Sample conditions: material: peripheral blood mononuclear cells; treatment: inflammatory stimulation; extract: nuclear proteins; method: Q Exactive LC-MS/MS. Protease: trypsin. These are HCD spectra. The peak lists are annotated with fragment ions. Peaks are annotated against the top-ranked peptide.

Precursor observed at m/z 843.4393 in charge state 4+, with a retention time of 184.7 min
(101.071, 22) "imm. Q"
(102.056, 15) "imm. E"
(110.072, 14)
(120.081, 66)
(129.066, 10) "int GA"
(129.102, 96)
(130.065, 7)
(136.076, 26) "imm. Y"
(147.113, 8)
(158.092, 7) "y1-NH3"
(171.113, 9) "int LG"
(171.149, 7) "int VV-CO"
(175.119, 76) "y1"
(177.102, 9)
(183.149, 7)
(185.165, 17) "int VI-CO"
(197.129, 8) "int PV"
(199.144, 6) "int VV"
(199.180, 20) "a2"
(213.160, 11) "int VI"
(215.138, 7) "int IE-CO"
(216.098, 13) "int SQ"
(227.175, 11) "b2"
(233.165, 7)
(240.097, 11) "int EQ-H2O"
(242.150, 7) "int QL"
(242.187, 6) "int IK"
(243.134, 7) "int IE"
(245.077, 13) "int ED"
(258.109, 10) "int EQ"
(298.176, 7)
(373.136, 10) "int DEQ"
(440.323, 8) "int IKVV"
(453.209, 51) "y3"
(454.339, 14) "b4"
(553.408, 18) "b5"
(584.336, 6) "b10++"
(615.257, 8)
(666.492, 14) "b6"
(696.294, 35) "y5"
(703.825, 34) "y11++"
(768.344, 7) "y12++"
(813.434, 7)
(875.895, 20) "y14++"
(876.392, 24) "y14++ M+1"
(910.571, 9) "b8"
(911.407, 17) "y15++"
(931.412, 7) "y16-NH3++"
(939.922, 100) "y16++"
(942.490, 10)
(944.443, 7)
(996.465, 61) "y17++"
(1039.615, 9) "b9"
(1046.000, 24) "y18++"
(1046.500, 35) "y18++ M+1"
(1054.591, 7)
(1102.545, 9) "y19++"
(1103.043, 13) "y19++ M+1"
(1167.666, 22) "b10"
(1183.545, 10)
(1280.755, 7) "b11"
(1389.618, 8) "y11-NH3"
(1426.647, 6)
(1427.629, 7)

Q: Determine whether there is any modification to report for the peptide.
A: Nope.

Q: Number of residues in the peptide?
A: Its length is 29 residues.

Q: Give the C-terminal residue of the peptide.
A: Arginine, i.e. R.

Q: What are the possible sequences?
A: LIKVVIEDEQLVLGASQEPVGRWDQDYDR
Match confidence: 0.99
Alternatives: none close

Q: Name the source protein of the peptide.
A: Twinfilin-2 (TWF2, Q6IBS0), residues 27 to 55.

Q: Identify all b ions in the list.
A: b2, b4, b5, b6, b8, b9, b10 and b11.